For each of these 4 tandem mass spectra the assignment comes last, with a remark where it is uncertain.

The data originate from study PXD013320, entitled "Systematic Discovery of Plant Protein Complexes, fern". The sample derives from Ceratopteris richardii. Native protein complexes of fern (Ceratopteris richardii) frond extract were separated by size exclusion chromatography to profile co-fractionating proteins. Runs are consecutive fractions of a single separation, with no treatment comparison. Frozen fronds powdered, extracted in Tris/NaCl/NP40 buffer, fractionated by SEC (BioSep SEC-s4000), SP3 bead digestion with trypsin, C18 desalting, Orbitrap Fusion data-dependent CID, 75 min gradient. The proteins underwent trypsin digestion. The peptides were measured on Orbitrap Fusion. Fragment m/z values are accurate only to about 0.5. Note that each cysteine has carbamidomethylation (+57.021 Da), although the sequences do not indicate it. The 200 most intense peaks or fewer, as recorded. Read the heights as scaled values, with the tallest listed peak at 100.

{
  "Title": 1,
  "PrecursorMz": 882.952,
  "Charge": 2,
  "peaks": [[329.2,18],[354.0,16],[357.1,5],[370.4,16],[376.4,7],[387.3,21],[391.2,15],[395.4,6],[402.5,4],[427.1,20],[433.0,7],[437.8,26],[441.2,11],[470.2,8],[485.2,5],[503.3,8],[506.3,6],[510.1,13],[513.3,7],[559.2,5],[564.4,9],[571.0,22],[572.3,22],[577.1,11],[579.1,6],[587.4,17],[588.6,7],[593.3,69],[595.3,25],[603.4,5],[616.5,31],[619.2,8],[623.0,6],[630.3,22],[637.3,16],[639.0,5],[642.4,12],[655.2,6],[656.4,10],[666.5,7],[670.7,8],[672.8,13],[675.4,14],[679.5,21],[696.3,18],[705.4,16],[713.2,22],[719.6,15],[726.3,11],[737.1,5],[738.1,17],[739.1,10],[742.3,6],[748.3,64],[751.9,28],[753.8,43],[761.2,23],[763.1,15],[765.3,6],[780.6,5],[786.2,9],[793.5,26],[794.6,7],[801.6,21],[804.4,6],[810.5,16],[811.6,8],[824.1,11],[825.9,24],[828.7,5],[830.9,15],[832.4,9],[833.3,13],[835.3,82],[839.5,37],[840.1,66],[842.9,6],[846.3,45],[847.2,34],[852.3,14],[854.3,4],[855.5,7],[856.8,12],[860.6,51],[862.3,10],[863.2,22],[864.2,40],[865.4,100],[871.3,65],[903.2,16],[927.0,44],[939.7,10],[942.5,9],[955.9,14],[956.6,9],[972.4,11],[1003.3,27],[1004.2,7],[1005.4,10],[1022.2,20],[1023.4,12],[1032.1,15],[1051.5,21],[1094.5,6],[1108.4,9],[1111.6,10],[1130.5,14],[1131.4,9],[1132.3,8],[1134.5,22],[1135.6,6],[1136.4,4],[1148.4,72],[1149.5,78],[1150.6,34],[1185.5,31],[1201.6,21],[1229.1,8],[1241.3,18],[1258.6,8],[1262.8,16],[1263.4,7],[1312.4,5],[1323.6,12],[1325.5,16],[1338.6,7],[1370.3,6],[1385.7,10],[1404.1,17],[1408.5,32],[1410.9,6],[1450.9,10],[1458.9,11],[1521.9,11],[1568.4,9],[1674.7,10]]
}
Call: LELFLPEEYPMSAPK via the M+1 peak
Estimated confidence: 0.80
Fragment matches:
mz,ion
1148.4,y10
1408.5,y12
616.5,b5
793.5,y7
825.9,y14++
713.2,b6
630.3,y6
1134.5,b9
1051.5,y9
1130.5,y10-H2O
1521.9,y13
1131.4,y10-H2O 13C
503.3,b4
794.6,y7 13C
1135.6,b9 13C
485.2,b4-H2O

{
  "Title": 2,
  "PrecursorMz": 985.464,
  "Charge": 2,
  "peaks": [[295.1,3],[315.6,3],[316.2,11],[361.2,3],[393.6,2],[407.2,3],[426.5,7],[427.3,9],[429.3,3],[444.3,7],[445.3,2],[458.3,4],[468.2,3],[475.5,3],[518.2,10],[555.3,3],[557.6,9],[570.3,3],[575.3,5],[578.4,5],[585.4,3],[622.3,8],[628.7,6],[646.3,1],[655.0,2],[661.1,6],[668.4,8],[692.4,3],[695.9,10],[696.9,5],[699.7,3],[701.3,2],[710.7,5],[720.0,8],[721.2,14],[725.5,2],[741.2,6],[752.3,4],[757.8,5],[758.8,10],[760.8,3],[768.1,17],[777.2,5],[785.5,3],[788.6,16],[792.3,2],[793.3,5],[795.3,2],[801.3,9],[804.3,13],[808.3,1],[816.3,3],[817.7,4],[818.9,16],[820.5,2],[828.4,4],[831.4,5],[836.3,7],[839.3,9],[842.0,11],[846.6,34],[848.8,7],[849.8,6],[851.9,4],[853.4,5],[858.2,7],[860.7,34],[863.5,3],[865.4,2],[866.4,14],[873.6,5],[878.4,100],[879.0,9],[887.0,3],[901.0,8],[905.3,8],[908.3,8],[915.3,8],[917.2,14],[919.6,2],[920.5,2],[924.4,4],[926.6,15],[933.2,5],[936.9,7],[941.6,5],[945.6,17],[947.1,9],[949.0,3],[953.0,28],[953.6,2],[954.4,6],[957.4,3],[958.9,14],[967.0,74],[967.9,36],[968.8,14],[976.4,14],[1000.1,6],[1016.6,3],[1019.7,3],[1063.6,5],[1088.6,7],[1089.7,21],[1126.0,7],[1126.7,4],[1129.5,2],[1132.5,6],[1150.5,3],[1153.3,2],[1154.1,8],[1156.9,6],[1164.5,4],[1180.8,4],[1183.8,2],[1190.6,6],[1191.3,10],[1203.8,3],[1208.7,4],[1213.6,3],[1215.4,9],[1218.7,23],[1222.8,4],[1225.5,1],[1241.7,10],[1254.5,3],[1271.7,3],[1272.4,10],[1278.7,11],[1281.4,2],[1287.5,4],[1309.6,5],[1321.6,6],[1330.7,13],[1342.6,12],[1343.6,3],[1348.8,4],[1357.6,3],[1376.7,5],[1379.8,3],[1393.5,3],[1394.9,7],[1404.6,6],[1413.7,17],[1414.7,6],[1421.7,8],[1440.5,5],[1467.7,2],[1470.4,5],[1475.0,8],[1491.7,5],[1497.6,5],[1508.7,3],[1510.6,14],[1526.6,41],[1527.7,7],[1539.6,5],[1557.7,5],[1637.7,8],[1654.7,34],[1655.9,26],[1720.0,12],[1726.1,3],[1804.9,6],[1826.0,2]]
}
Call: SYYYDQSSGYGAAIKPSL
Estimated confidence: 0.99
Molecular formula: C90H128N20O30
Organism: Ceratopteris richardii
Order not shown by the fragments: S1-Y2, Y3-D5, S8-G9, Y10-A12, P16-L18
Fragment matches:
mz,ion
1526.6,b14
860.7,y16++
1654.7,b15
1655.9,b15 13C
1413.7,b13
1342.6,b12
1720.0,y16
316.2,y3
1278.7,y13
427.3,y4-NH3
1637.7,b15-NH3
1527.7,b14 13C
444.3,y4
1132.5,y12-H2O
1414.7,b13 13C
1376.7,y14-NH3
1063.6,y11
692.4,b5
1343.6,b12 13C
1150.5,y12
1508.7,b14-H2O
1254.5,b11-NH3
919.6,y9
792.3,a6
445.3,y4 13C

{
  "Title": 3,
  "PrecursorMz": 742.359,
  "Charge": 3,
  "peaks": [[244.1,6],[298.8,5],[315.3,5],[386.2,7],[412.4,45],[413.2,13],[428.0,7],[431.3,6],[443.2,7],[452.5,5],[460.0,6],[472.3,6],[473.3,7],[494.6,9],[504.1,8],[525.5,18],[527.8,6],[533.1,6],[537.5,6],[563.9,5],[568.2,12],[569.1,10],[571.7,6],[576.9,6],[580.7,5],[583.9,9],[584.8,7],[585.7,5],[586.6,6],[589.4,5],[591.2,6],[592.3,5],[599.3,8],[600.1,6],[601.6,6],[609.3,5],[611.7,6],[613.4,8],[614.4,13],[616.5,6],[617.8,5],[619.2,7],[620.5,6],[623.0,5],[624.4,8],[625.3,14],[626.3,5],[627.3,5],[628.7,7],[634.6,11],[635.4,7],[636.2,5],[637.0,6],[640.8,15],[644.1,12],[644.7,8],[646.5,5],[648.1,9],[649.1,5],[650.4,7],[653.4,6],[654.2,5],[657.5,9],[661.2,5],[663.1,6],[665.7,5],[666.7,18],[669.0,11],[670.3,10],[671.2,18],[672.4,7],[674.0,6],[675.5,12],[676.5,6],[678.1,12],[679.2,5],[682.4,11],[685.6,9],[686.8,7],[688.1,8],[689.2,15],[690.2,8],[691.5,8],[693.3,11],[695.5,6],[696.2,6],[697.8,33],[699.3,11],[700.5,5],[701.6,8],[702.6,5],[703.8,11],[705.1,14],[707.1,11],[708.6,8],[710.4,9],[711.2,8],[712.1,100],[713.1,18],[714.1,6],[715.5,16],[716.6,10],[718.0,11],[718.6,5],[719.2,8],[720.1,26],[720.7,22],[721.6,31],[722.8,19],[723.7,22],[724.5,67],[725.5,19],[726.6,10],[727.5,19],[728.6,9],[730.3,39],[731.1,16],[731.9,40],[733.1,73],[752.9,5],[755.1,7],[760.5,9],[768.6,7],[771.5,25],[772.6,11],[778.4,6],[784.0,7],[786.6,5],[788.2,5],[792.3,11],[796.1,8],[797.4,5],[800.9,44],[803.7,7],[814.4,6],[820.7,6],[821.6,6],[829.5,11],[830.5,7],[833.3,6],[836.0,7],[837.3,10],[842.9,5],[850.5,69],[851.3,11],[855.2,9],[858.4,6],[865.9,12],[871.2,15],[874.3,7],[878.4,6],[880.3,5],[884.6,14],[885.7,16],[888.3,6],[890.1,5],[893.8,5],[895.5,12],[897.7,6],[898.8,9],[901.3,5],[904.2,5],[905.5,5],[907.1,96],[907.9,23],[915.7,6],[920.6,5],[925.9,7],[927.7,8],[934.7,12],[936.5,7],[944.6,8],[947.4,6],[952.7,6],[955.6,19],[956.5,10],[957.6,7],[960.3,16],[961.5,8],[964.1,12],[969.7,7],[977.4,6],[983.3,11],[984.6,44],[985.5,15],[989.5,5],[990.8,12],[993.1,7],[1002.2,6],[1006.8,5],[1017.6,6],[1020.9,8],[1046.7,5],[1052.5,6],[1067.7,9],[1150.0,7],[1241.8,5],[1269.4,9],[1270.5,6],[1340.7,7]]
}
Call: YEDNFDANSNVAIM[Oxidation]VLPAPK via the M+1 peak
Estimated confidence: 0.90
Molecular formula: C98H150N24O33S
Organism: Ceratopteris richardii
Order not shown by the fragments: Y1-A7, N8-A12, A18-K20
Fragment matches:
mz,ion
712.1,y14-H2O++
907.1,b16++
850.5,b15++
412.4,y4
800.9,b14++
771.5,y7
727.5,b13++
955.6,y9 or b17++
671.2,b12++
525.5,y5
884.6,y8
413.2,y4 13C
772.6,y7 13C
837.3,b7-H2O
685.6,y13++
855.2,b7
624.4,y6
1340.7,b12
315.3,y3

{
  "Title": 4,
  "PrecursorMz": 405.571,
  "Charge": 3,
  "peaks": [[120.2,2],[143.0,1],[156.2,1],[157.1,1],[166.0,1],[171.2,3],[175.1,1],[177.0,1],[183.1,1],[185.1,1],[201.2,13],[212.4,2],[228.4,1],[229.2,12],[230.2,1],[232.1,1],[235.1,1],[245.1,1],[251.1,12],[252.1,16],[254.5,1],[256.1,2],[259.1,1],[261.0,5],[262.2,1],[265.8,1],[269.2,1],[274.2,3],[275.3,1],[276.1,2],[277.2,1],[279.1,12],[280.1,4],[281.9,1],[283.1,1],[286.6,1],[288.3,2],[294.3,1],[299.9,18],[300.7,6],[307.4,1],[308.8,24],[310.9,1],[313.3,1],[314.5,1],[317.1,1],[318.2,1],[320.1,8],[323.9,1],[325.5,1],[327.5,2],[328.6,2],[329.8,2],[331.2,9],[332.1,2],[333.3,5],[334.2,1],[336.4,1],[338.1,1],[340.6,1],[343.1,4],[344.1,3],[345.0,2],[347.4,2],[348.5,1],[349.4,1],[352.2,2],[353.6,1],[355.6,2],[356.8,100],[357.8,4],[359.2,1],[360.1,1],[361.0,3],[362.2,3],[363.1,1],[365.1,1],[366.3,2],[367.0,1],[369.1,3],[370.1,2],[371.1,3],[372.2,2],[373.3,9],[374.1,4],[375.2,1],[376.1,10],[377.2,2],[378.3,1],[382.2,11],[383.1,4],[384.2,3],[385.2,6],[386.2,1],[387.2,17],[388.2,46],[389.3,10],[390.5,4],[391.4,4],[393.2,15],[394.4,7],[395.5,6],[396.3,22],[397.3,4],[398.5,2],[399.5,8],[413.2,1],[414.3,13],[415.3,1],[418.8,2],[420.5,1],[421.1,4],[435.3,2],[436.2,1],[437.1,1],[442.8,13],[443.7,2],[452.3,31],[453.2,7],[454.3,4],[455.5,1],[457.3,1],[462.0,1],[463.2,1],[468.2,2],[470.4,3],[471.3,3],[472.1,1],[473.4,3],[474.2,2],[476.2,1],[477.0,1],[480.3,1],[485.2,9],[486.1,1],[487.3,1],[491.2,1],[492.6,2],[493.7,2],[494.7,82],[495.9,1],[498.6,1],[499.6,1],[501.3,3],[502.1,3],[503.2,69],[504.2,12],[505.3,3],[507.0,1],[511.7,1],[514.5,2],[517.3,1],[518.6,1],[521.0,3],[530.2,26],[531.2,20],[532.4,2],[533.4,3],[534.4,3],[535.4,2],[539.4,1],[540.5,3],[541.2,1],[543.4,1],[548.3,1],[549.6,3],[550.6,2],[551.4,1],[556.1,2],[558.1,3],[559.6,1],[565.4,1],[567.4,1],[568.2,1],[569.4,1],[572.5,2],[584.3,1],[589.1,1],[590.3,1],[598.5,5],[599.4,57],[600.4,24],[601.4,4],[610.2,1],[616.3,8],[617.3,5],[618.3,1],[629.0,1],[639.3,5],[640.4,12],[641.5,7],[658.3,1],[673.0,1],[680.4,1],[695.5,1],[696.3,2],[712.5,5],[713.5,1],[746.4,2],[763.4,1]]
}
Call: RVPVFLDGGVR
Estimated confidence: 0.99
Molecular formula: C55H91N17O14
Order not shown by the fragments: V2-V4, V10-R11
Fragment matches:
mz,ion
356.8,b6++
503.2,y5
599.4,b5
388.2,y4
452.3,b4
530.2,y10++
308.8,y6++
600.4,b5 13C
252.1,y5++
442.8,b8++
414.3,b7++
504.2,y5 13C
382.2,y7++
389.3,y4 13C
373.3,y7-H2O++
331.2,y3
616.3,y6
453.2,b4 13C
712.5,b6
274.2,y2
713.5,b6 13C